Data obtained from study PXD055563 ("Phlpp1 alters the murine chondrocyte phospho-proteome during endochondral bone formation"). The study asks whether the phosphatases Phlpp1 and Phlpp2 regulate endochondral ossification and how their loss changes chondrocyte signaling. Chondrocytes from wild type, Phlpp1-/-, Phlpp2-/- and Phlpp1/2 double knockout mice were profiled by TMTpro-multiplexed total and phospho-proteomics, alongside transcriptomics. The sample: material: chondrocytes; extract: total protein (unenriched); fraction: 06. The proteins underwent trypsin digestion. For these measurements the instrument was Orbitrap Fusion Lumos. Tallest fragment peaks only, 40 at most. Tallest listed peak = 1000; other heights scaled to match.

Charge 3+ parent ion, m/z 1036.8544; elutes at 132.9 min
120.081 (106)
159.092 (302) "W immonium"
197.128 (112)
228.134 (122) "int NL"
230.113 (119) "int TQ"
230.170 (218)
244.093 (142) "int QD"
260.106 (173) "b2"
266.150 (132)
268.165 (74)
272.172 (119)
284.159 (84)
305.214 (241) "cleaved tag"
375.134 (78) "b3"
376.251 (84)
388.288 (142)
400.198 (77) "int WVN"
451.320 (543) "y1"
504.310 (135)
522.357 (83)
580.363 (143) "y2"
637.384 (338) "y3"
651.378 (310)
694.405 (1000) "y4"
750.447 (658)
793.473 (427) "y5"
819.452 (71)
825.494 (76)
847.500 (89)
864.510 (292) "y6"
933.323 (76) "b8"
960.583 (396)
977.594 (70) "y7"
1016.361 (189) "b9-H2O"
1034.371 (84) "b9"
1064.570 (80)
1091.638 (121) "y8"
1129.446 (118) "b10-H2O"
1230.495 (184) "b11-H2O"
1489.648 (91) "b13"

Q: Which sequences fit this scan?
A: MQDQDEDATLTQLATAWVNLAVGGEK[TMTpro]
Confidence: 99%

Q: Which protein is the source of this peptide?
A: Coatomer subunit epsilon (Cope, O89079), residues 172 to 197.

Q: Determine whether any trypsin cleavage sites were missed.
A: Zero.